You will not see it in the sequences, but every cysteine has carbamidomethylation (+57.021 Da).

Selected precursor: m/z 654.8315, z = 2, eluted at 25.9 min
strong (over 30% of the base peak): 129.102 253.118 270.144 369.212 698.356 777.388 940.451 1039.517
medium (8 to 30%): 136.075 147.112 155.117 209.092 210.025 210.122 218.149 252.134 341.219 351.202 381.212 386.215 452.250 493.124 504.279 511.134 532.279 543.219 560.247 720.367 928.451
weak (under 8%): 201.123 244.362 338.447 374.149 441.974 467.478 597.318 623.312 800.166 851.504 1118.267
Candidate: [Delta:H(2)C(2)]-DKVYGPGNAYAK, probability 80%
Assignments: y1 +K at 147.112, y2 +A at 218.149, y3 +Y at 381.212, y4 +A at 452.250, y6 +GN at 623.312, y7 +P at 720.367, y8 +G at 777.388, y9 +Y at 940.451, y10 +V at 1039.517, b2 +[Delta:H(2)C(2)]-DK at 270.144, b3 +V at 369.212, b4 +Y at 532.279, b9 at 928.451, y1-H2O at 129.102, y2-NH3 at 201.123, b2-H2O at 252.134, b2-NH3 at 253.118, b3-H2O at 351.202, a3 at 341.219, a4 at 504.279, immonium Y at 136.075

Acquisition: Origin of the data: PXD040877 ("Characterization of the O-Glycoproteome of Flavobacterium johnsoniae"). Sample origin: Flavobacterium johnsoniae UW101. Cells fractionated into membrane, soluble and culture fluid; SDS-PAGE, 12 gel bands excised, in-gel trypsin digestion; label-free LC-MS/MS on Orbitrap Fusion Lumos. Sample conditions: strain: UW101; extract: SDS-PAGE gel bands, trypsin digest. Digestion of the proteins employed trypsin. The instrument was Orbitrap Fusion Lumos.